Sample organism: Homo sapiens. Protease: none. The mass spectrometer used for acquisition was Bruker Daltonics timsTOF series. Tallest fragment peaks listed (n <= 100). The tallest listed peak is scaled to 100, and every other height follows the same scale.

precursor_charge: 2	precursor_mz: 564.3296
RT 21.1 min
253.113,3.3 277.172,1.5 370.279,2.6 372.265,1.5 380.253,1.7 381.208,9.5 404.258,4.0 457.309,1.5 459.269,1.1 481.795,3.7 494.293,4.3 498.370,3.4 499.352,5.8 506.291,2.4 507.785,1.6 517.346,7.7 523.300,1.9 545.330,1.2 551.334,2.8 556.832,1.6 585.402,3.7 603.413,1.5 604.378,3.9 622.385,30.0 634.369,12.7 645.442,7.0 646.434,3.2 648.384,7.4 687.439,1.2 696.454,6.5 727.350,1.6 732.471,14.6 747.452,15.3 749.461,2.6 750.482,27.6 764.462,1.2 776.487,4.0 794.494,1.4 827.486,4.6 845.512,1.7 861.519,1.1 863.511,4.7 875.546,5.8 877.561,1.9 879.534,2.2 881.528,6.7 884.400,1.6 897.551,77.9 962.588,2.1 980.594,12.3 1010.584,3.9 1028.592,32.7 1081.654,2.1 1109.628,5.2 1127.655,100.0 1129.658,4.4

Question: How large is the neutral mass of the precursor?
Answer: Subtract 1.00728 from the m/z and multiply the result by 2: 1126.645 Da.

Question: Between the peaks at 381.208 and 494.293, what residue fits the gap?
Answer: Observed 113.085, residue mass 113.084, matched to leucine or isoleucine (L/I).

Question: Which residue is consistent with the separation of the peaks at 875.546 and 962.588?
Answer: The residue matching the gap of 87.042 is serine (S), residue mass 87.032.

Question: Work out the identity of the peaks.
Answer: 253.113 is y(2), 370.279 is int. KKI, 381.208 is y(3), 404.258 is int. FKK, 457.309 is int. KIKS, 481.795 is b(8) 2+, 494.293 is y(4), 498.370 is int. KKIK, 517.346 is int. FKKI, 604.378 is y(5)-H2O, 622.385 is y(5), 634.369 is b(5), 732.471 is y(6)-H2O, 747.452 is b(6), 750.482 is y(6), 875.546 is b(7), 879.534 is y(7)-H2O, 897.551 is y(7), 962.588 is b(8), 1010.584 is y(8)-H2O, 1028.592 is y(8), 1127.655 is prec

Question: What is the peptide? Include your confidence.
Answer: VMFKKIKSF
Match confidence: 0.99

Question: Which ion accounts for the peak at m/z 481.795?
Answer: The signal at m/z 481.795 is annotated b(8) 2+: the first 8 residues (VMFKKIKS), charge 2+.

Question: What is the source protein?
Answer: Thioredoxin-interacting protein (TXNIP, Q9H3M7), residues 2 to 10.

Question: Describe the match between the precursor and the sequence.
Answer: The calculated m/z is 564.3359, so the error is -11.2 ppm.